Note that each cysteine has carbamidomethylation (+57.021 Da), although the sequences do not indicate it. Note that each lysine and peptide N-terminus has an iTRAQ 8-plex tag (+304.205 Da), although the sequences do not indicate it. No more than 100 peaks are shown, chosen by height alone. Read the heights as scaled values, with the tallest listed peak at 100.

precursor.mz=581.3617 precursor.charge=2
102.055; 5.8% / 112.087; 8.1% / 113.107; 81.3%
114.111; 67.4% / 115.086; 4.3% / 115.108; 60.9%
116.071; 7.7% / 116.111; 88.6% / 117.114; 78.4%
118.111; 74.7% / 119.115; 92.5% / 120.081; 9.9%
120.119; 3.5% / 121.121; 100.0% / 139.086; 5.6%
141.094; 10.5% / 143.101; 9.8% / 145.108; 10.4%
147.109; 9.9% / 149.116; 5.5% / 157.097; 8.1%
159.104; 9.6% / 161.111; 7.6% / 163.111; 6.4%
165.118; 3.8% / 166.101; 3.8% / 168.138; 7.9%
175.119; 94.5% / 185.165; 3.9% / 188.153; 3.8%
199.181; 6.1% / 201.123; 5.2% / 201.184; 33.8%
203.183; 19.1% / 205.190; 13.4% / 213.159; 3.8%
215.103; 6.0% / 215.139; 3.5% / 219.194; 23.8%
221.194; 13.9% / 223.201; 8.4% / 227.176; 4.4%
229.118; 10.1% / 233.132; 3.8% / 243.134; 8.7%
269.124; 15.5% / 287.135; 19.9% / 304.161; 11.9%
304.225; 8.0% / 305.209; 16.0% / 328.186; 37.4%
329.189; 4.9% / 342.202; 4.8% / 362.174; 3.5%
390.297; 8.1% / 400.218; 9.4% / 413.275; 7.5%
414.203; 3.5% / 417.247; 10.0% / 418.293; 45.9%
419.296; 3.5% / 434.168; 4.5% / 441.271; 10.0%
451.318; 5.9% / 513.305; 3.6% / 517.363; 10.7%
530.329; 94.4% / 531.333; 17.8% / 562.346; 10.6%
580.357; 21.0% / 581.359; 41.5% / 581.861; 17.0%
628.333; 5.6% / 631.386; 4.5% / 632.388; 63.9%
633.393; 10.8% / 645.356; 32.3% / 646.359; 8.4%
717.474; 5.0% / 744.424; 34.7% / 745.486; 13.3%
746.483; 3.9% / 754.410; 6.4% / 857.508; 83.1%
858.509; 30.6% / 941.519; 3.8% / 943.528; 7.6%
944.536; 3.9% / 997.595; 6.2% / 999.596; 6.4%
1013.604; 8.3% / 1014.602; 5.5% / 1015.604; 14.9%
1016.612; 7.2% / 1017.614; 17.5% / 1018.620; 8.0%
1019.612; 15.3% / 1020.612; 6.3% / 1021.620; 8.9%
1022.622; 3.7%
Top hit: LVDLIER (moderate); else LVDLLER (very low)
These differ only by I and L, which have the same mass.
Peaks accounted for under the best match: [(121.121, "reporter"), (175.119, "y1"), (530.329, "y4"), (119.115, "reporter"), (116.111, "reporter"), (113.107, "reporter"), (117.114, "reporter"), (118.111, "reporter"), (114.111, "reporter"), (632.388, "b3"), (115.108, "reporter"), (418.293, "b1"), (581.359, "parent(2+)"), (328.186, "int VDL"), (744.424, "y6"), (645.356, "y5"), (287.135, "y2-NH3"), (531.333, "y4 iso1"), (581.861, "parent(2+) iso1"), (745.486, "b4"), (304.161, "y2"), (633.393, "b3 iso1"), (517.363, "b2"), (229.118, "int DL"), (441.271, "int VDLI"), (417.247, "y3"), (400.218, "y3-NH3"), (243.134, "int IE"), (646.359, "y5 iso1"), (112.087, "Imm-R-NH3"), (390.297, "a1"), (199.181, "int LI-CO"), (215.103, "int VD"), (102.055, "Imm-E"), (628.333, "y5-NH3"), (201.123, "int DL-CO"), (329.189, "int VDL iso1"), (342.202, "int DLI"), (227.176, "int LI"), (746.483, "b4 iso1"), (513.305, "y4-NH3"), (419.296, "b1 iso1"), (215.139, "int IE-CO"), (120.119, "reporter")]

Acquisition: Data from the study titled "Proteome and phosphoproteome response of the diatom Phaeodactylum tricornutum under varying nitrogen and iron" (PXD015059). The sample under study is from Phaeodactylum tricornutum. Recorded for this sample: material: cells. Protease: trypsin. Mass spectrometer: LTQ Orbitrap Velos.